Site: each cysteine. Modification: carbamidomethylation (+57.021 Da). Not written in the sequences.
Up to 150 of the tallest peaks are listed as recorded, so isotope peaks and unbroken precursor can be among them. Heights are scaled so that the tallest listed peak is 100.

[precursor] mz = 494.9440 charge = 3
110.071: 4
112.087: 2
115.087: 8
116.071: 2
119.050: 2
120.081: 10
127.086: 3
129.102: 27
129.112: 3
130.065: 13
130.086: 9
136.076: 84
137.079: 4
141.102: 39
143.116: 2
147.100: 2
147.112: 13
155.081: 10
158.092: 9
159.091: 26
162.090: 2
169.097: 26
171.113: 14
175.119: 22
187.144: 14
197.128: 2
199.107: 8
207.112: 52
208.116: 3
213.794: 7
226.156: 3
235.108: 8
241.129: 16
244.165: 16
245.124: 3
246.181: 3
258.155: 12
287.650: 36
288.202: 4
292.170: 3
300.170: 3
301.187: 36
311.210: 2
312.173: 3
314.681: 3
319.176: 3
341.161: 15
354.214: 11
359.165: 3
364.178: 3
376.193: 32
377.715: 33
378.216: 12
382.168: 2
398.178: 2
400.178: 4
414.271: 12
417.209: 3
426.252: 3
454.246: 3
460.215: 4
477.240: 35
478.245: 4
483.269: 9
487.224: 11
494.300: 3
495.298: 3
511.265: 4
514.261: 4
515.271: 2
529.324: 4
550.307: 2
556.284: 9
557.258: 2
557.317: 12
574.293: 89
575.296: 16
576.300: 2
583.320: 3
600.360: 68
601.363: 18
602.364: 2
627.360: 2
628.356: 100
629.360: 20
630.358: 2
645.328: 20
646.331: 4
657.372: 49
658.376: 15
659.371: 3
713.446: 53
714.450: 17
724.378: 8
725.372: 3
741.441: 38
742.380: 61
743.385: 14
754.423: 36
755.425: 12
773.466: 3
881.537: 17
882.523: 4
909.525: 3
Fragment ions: y1 = 175.119, y3 = 319.176, y4 = 376.193, y5 = 477.240, y6 = 574.293, y6²⁺ = 287.650, y7 = 645.328, y8 = 742.380, b4 = 557.317, b5 = 628.356, b5²⁺ = 314.681, b6 = 741.441, b8 = 909.525, y1-NH3 = 158.092, y2-NH3 = 245.124, y4-NH3 = 359.165, y5-NH3 = 460.215, y6-H2O = 556.284, y8-H2O = 724.378, b2-NH3²⁺ = 120.081, a4 = 529.324, a5 = 600.360, a6 = 713.446, a8 = 881.537, Imm-R-NH3 = 112.087, Imm-R = 129.112, Imm-W = 159.091, y5 13C = 478.245, y6 13C = 575.296, y6 13C2 = 576.300, a5 13C = 601.363, a5 13C2 = 602.364, b5 13C = 629.360, b5 13C2 = 630.358, y7 13C = 646.331, a6 13C = 714.450, y8 13C = 743.385
Best candidate: VRVW[Oxidation]AIPAPTGGSR
ID confidence: low

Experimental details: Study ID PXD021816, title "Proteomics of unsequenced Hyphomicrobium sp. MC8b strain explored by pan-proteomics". The sample is from Hyphomicrobium sp. MC8b. Sample conditions: strain: MC8b; material: cells; medium: mineral minimal medium; time: exponential phase; genome: PRJEB40967. Digestion protease: trypsin. Recorded on Q Exactive HF.